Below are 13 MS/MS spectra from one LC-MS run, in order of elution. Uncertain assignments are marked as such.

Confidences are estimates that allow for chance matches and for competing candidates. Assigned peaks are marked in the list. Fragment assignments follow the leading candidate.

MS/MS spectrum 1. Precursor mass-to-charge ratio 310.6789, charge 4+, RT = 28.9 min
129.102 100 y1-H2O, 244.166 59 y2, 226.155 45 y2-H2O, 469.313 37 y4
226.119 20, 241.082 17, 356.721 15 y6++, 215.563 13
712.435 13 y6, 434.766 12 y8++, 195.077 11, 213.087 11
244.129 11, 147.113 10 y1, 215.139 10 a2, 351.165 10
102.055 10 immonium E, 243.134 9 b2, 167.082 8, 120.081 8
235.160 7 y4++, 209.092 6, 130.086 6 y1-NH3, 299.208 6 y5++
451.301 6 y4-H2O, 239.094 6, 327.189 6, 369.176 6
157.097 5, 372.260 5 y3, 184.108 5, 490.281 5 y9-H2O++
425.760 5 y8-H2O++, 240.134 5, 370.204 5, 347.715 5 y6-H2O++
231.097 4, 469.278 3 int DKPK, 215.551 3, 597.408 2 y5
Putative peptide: VE(me)EGVDKPKPK
Est. probability: 0.80
Close rivals: VEE(me)GVDKPKPK, probability 0.10

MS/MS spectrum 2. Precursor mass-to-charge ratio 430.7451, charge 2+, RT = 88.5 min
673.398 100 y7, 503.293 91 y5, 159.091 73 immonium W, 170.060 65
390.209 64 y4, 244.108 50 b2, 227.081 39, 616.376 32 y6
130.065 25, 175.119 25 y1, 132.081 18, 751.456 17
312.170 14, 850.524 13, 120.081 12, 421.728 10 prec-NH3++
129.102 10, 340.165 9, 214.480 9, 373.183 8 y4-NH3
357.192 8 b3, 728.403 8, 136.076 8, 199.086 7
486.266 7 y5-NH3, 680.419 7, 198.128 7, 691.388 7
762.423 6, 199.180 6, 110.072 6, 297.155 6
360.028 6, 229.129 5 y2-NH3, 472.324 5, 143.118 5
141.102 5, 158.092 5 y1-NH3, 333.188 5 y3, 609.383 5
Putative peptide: WGIIGSAR picked at isotope +1
Est. probability: 0.99
Matched intensity: 60%

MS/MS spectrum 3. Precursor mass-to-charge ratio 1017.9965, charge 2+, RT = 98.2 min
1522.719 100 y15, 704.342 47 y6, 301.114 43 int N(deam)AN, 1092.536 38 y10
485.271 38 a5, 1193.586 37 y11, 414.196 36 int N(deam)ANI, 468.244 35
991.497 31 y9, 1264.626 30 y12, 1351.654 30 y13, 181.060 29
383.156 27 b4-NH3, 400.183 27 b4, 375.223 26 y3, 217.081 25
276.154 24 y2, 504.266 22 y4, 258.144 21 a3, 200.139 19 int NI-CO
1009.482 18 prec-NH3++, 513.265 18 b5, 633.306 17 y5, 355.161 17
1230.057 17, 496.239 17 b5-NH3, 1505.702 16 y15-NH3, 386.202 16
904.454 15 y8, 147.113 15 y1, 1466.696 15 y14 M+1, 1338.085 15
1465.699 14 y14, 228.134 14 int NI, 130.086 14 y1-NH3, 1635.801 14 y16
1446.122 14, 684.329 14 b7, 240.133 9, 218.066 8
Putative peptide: VN(deam)ANIGNSATTSSIAEEVEK
Est. probability: 0.95
Error: +1.5 ppm
Matched intensity: 81%

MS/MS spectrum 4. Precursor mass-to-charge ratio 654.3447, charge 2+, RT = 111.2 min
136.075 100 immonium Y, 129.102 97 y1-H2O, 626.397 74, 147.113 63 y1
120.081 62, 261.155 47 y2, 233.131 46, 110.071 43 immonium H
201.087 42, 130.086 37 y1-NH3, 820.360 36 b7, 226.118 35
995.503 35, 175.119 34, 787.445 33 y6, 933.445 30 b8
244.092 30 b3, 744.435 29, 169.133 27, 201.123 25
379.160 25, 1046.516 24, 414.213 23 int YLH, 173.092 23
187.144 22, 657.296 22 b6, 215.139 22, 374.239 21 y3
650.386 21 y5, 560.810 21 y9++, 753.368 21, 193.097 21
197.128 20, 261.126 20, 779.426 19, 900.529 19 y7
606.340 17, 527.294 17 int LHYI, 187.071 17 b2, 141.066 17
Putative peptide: ADGYLHYILNK picked at isotope +1
Est. probability: 0.99
Matched intensity: 51%

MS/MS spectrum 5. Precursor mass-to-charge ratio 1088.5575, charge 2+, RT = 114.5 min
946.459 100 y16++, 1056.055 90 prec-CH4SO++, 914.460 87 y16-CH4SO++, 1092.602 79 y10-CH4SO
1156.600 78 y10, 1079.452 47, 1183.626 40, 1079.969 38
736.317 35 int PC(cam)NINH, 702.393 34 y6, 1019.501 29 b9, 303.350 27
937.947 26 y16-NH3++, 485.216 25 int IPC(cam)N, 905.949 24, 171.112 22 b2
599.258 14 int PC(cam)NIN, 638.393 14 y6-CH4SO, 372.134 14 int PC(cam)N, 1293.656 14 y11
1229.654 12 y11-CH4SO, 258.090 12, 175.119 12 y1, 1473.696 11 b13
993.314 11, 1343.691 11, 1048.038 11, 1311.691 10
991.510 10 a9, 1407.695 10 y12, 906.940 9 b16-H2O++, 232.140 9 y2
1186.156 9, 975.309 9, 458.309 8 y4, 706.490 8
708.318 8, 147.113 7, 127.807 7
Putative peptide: AVIPC(cam)NINHPEVEPM(ox)IIGR picked at isotope +1
Est. probability: 0.95
Matched intensity: 73%

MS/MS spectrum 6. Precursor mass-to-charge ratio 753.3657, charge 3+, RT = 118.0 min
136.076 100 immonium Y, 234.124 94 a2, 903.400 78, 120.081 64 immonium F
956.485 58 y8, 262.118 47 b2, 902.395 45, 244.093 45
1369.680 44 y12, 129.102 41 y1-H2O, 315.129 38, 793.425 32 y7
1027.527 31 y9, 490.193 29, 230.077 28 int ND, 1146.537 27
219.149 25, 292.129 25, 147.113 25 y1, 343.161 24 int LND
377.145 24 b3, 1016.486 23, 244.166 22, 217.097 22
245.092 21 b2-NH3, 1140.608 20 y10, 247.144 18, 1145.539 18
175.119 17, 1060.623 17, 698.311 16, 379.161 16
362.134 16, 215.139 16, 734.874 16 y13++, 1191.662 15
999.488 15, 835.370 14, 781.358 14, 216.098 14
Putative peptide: NFDALNDVNN(deam)LAYSASC(cam)IKK
Est. probability: 0.45
Close rivals: NFDALNDVN(deam)NLAYSASC(cam)IKK, probability 0.45

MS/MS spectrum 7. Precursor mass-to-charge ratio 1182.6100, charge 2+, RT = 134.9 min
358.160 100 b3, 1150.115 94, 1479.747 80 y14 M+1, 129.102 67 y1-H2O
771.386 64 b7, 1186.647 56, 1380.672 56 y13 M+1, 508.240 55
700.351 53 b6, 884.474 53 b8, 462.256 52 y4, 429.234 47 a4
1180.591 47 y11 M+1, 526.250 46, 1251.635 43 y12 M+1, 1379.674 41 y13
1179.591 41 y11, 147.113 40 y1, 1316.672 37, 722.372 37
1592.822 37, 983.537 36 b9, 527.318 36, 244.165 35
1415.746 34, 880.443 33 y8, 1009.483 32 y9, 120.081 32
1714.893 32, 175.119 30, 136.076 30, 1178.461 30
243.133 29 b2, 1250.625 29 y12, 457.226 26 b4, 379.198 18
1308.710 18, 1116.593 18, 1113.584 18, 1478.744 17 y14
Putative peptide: LEDVKDALVEAGIEGM(ox)TISEVK picked at isotope +2
Est. probability: 0.99
Matched intensity: 59%

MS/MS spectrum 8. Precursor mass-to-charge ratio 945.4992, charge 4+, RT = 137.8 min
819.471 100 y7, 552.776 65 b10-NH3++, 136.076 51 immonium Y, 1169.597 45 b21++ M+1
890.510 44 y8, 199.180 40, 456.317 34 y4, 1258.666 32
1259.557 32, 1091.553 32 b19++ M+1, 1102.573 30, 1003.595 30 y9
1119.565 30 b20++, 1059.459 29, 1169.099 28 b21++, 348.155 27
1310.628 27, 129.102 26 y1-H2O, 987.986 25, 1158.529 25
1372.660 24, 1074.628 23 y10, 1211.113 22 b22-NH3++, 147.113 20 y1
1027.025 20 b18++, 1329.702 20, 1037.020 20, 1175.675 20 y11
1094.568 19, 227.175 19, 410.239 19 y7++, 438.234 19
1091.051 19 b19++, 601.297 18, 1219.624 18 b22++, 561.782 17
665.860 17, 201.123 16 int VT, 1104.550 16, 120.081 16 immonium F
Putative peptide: LGNKFEGFEVFTTRPDTIQGVTYTALAPEHPIVK picked at isotope +3
Est. probability: 0.90
Matched intensity: 60%

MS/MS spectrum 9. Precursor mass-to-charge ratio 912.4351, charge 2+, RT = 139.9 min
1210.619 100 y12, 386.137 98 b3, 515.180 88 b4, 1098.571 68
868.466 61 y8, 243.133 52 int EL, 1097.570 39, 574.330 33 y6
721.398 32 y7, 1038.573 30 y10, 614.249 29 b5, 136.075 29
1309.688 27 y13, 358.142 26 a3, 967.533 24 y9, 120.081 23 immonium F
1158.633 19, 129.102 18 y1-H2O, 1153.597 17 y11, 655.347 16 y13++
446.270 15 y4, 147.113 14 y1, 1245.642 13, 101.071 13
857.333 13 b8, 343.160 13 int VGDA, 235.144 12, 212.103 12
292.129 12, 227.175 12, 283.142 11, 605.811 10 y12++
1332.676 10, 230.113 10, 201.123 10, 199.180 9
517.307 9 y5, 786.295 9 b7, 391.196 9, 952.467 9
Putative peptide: C(pyrocam)ELEVGDAVFFGAGNKK
Est. probability: 0.70
Close rivals: another sequence or form, probability 0.30

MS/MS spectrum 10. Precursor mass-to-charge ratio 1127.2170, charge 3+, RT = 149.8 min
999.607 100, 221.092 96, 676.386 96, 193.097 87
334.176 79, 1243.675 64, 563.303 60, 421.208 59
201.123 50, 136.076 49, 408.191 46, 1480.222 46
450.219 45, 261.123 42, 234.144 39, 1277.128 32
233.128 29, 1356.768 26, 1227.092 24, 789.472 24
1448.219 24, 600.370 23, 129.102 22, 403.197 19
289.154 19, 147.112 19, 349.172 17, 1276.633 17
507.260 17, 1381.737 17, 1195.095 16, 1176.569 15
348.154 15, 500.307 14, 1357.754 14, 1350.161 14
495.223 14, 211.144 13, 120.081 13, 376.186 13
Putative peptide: unassigned

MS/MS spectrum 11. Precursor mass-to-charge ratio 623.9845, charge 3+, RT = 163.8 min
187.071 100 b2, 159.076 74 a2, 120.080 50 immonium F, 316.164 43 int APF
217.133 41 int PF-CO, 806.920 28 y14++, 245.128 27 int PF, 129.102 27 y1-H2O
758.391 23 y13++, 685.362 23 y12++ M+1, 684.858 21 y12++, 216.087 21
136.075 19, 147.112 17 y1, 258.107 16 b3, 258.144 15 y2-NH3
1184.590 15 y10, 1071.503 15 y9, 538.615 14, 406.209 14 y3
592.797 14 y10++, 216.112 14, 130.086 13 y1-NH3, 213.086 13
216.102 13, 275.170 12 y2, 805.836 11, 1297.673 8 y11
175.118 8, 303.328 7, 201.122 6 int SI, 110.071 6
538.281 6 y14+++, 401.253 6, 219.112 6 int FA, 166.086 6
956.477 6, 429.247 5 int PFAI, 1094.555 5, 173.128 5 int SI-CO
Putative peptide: DAAPFAILDSINTIMQK plus a sodium ion in place of a proton (+21.982 Da), site not determined
Est. probability: 0.90

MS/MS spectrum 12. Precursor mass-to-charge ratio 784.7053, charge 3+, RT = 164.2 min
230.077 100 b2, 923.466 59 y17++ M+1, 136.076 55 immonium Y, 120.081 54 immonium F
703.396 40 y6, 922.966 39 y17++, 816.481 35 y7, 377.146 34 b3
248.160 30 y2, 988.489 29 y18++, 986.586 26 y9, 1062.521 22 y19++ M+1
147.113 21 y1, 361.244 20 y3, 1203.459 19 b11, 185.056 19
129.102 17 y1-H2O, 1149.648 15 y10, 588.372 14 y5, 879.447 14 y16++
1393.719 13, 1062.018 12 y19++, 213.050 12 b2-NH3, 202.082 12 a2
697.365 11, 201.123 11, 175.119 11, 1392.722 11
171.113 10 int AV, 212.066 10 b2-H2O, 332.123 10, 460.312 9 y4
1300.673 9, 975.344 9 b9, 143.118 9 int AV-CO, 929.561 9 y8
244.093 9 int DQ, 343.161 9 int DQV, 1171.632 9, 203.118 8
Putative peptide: DNFMSSAEAVEYGLIDQVLTK with a sodium ion in place of a proton (+21.982 Da) (unlocalised)
Est. probability: 0.90

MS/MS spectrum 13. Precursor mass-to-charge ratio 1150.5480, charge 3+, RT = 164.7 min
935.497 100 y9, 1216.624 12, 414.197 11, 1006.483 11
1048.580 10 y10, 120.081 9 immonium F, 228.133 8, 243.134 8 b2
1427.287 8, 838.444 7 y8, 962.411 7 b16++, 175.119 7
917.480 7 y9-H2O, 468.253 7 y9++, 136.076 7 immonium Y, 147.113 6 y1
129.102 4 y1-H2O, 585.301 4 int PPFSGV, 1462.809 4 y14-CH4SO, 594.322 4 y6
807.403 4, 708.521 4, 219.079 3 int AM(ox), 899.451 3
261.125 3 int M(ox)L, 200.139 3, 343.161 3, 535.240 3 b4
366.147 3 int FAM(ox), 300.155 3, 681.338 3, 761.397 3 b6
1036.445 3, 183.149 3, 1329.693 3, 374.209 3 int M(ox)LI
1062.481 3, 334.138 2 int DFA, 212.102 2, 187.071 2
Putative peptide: IEYELLDGTMHEETFDFAM(ox)LIPPFSGVGFK
Est. probability: 0.75
Close rivals: IEYELLDGTM(ox)HEETFDFAMLIPPFSGVGFK, probability 0.10

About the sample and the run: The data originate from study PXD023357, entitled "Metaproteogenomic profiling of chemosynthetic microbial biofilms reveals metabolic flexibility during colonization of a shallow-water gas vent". Proteins extracted in Laemmli buffer with DTT, sonication, 95 °C, then urea; SDS-PAGE in-gel tryptic digest; label-free nanoLC-MS/MS on C18 with Q Exactive HF, data-dependent top-20 HCD; X!Tandem search against metagenomes. Recorded for this sample: organism: microbial mat metagenome (Epsilon- and Gammaproteobacteria); material: filamentous microbial biofilm; setting: shallow-water marine gas vent, about 3 m depth; extract: total protein, Laemmli buffer and urea, in-gel trypsin digest; method: label-free nanoLC-MS/MS, C18, Q Exactive HF, data-dependent acquisition. Peptides were generated by digestion with trypsin.